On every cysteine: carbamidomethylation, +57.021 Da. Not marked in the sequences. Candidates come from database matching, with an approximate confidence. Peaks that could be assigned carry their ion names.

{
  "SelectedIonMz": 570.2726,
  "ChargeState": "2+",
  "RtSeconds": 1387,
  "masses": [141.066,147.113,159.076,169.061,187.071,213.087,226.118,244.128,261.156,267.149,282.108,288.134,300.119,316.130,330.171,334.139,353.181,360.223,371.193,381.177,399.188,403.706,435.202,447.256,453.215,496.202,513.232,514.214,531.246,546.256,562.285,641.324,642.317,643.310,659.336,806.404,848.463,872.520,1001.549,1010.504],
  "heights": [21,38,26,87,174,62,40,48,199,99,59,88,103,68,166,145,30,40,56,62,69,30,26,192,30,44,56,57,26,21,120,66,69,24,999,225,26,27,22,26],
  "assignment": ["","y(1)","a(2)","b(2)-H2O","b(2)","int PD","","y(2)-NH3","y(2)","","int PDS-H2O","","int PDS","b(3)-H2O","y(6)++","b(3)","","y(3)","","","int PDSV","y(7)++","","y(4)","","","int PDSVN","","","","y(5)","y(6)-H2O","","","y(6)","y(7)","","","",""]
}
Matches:
1) Q(deam)GFFPDSVNK	secure, 99%
Chemical formula: C52H74N12O17 | Monoisotopic mass: 1138.5295 Da | Error: +1.0 ppm | Intensity explained: 79% | Bonds covered: 8 of 9 | Taxon: Homo sapiens

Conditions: Derived from Homo sapiens. Recorded for this sample: strain: HEK293T; material: virus-like particles; genotype: GAG-A20 (TNFAIP3) bait; treatment: TNF stimulation. Digestion of the proteins employed trypsin. Fragmented by HCD.